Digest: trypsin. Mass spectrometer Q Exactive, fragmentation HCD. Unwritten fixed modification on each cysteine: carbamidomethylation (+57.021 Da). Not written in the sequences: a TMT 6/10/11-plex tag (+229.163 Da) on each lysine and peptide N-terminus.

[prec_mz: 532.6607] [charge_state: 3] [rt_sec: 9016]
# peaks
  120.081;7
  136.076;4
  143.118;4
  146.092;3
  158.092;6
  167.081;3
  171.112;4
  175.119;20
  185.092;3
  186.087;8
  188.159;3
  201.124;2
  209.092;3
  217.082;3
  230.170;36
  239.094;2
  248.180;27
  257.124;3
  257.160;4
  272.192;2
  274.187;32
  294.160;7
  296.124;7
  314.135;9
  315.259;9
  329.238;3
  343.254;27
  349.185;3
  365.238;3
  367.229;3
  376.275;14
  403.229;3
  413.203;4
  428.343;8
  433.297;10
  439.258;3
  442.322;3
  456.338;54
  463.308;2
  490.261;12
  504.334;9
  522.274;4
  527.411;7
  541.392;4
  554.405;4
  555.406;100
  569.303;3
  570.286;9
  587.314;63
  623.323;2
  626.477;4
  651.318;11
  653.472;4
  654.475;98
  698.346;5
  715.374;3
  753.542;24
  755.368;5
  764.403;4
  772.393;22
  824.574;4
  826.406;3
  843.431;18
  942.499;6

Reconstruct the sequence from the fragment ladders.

The neutral mass of the precursor (m/z 532.6607, 3+) is 1594.960 Da.

y series, read from the C-terminus, starting from water plus a proton (19.018):
y1 175.119: +156.101 = R
y2 274.187: +99.068 = V
y3 403.229: +129.042 = E
y4 490.261: +87.032 = S
y5 587.314: +97.053 = P
y6 715.374: +128.060 = Q
y7 772.393: +57.019 = G
y8 843.431: +71.038 = A
y9 942.499: +99.068 = V
Last y -> MH+ (whole peptide): 653.47 = a gap, not read here

b ladder from the N-terminus, baseline proton = 1.007:
b1 343.254: +342.247 = L/I with the terminal +229.16
b2 456.338: +113.084 = L/I
b3 555.406: +99.068 = V
b4 654.475: +99.069 = V
b5 753.542: +99.067 = V
b6 824.574: +71.032 = A

The matching sequence is LIVVVAGQPSEVR, which has a calculated mass of 1594.961 Da. The mass differences alone cannot distinguish L from I.

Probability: 99%
Peak identities: y1 at 175.12, y2 at 274.19, y3 at 403.23, y4 at 490.26, y5 at 587.31, y5++ at 294.16, y6 at 715.37, y7 at 772.39, y8 at 843.43, y9 at 942.50, b1 at 343.25, b2 at 456.34, b3 at 555.41, b4 at 654.48, b5 at 753.54, b6 at 824.57, y1-NH3 at 158.09, y2-NH3 at 257.16, y5-H2O at 569.30, y5-NH3 at 570.29, y6-NH3 at 698.35, y6-H2O++ at 349.19, y7-NH3 at 755.37, y8-NH3 at 826.41, a1 at 315.26, a2 at 428.34, a3 at 527.41, a4 at 626.48, internal-VA-CO at 143.12, internal-PS-H2O at 167.08, internal-VA at 171.11, internal-PS at 185.09, internal-GQ at 186.09, internal-SE at 217.08, internal-AGQ at 257.12, internal-PSE-H2O at 296.12, internal-PSE at 314.14, internal-PSEV at 413.20, cleaved tag at 230.17